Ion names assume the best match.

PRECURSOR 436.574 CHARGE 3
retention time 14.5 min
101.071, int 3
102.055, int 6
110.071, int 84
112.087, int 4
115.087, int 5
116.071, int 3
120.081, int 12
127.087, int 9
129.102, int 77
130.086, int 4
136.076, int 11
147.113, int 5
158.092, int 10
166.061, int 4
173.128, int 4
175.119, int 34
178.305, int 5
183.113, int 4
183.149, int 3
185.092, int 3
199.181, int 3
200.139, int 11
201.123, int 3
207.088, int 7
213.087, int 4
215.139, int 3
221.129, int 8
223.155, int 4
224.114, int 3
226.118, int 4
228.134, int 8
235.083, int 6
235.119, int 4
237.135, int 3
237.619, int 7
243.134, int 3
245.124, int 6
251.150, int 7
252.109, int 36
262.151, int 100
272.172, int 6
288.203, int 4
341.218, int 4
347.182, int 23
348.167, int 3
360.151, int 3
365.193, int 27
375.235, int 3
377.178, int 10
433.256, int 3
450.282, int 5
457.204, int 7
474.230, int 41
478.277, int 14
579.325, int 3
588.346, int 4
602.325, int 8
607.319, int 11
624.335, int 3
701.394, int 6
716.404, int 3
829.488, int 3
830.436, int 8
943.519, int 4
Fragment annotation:
| m/z | ion |
|---|---|
| 262.151 | y2 |
| 110.071 | immonium H |
| 474.230 | y4 |
| 252.109 | b2 |
| 175.119 | y1 |
| 365.193 | b3 |
| 347.182 | b3-H2O |
| 478.277 | b4 |
| 200.139 | internal-NL-CO |
| 607.319 | b5 |
| 377.178 | y3 |
| 158.092 | y1-NH3 |
| 830.436 | y7 |
| 228.134 | internal-NL |
| 602.325 | y5 |
| 457.204 | y4-NH3 |
| 237.619 | y4 2+ |
| 235.083 | b2-NH3 |
| 701.394 | y6 |
| 102.055 | immonium E |
| 245.124 | y2-NH3 |
| 450.282 | a4 |
| 112.087 | immonium R-NH3 |
| 213.087 | internal-PD |
| 341.218 | internal-NLI |
| 943.519 | y8 |
| 243.134 | internal-IE |
| 360.151 | y3-NH3 |
| 348.167 | b3-NH3 |
| 579.325 | a5 |
| 185.092 | internal-PD-CO |
| 215.139 | internal-IE-CO |
| 224.114 | a2 |
Proposed sequence: HNLIEVKPDSR
ID confidence: 99%
Molecular formula: C56H94N18O18
Calculated mass: 1306.6993 Da
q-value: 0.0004
Observed mass: 1306.700 Da

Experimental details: The origin of the sample is Scylla paramamosain. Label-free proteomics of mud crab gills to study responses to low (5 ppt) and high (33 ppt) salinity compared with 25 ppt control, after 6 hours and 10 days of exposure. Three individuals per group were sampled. For digestion, trypsin was used. Instrument: Orbitrap Fusion Lumos, HCD.